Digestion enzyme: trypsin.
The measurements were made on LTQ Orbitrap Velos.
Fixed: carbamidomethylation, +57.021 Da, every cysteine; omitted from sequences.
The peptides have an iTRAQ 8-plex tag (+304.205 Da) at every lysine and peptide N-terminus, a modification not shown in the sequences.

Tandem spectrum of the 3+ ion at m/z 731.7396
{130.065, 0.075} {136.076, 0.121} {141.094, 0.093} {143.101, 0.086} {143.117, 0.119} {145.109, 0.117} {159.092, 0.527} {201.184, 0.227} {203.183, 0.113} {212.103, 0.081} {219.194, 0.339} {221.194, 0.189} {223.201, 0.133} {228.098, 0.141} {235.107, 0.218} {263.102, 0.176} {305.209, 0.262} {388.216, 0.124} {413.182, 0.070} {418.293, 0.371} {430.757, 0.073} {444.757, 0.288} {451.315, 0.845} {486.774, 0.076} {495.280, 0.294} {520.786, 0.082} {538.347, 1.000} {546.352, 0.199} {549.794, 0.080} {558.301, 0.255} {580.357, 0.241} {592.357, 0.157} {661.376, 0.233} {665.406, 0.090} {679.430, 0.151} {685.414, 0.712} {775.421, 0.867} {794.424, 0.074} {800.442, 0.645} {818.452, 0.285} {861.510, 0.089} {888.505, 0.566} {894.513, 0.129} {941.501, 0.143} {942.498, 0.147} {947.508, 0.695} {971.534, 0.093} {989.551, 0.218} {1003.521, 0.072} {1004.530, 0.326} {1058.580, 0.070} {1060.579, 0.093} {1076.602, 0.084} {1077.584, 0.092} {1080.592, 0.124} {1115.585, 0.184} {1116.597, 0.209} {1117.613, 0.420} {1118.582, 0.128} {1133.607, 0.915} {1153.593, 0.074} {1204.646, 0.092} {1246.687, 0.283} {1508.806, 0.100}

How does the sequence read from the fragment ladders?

The precursor sits at m/z 731.7396 with charge 3+, so the neutral mass is 2192.197 Da.

The y-ion series, read from the C-terminus, with a start of 19.018 (water plus a proton):
y1 451.315: +432.297 = K(+304.21)
y2 538.347: +87.032 = S
y3 685.414: +147.067 = F
y4 800.442: +115.028 = D
y5 947.508: +147.066 = F
y7 1117.613: +170.105 = a gap that could be A + V, or G + L/I
y8 1204.646: +87.033 = S
The whole peptide (MH+) lies 988.56 above the last y ion, matching residues not identified by this step

b ladder (N-terminus first), start = proton (1.007):
b1 418.293: +417.286 = L/I with the terminal +304.21
b2 546.352: +128.059 = Q
b3 661.376: +115.024 = D
b4 775.421: +114.045 = N
b5 888.505: +113.084 = L/I
b6 989.551: +101.046 = T
b8 1133.607: +144.056 = a gap that could be G + S
b9 1246.687: +113.080 = L/I

Across the two ladders, b 1133.607 to the complement of y 1117.613: 57.01 = G

The spectrum matches LQDNITSGIFDFSK, whose calculated mass is 2192.194 Da. Caveat: nothing in these steps tells L from I.

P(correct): 0.99
Annotation: y1 (451.32) | y2 (538.35) | y3 (685.41) | y4 (800.44) | y5 (947.51) | y7 (1117.61) | y8 (1204.65) | b1 (418.29) | b2 (546.35) | b3 (661.38) | b4 (775.42) | b5 (888.51) | b6 (989.55) | b8 (1133.61) | b9 (1246.69) | b6-18 (971.53) | b7-18 (1058.58) | b8-18 (1115.59) | int(FS) (235.11) | int(FD) (263.10) | whole tag (305.21) | b8-18 M+1 (1116.60)